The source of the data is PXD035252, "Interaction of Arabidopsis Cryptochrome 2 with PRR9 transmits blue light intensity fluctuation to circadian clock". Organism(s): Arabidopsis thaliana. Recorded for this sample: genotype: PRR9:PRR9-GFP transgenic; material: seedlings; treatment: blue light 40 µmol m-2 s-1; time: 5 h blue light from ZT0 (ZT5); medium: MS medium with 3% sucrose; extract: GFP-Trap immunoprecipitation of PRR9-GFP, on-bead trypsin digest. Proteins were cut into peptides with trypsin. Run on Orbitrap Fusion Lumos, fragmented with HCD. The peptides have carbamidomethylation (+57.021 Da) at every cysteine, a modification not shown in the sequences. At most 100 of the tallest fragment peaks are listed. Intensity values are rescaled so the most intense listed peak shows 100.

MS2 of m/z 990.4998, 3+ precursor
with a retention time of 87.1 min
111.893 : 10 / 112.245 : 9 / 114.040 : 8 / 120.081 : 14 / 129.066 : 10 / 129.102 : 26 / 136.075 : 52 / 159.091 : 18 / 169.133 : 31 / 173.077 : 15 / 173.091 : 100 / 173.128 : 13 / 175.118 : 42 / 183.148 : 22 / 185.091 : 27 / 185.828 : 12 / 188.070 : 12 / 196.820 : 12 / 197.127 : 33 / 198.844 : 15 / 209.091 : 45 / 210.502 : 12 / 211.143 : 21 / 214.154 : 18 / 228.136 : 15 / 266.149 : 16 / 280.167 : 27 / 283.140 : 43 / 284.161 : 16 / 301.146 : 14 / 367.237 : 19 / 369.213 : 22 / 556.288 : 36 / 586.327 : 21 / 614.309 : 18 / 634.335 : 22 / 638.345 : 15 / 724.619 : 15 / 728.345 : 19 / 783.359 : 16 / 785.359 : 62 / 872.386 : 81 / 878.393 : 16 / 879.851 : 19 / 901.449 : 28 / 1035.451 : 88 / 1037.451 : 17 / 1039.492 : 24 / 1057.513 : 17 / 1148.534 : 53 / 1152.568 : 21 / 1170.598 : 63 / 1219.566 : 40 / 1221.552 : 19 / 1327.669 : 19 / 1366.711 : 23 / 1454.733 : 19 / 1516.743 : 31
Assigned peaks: 120.081 [immonium F]; 136.075 [immonium Y]; 169.133 [internal PV-CO]; 175.118 [y1]; 183.148 [internal LP-CO]; 185.091 [internal PS]; 197.127 [internal PV]; 211.143 [internal LP]; 266.149 [internal PVS-H2O]; 284.161 [internal PVS]; 369.213 [internal PSLA]; 556.288 [y4]; 634.335 [b12++]; 728.345 [y6]; 785.359 [y7]; 872.386 [y8]; 1035.451 [y9]; 1039.492 [b10-H2O]; 1057.513 [b10]; 1148.534 [y10]; 1170.598 [b11]; 1219.566 [y11]; 1366.711 [b13]; 1516.743 [y14]
Matches:
#1 KIEPSSNVDSLPVSPSLALYSGGDYFAR (high, 90%)
Chemical formula: C133H205N33O44 | Calculated monoisotopic mass: 2968.4818 Da | Mass error: -1.4 ppm | Explained intensity: 55% | Neutral mass: 2968.478 Da | Residues the ladder does not order: K1-S10, P15-L17, G23-D24, Y25-A27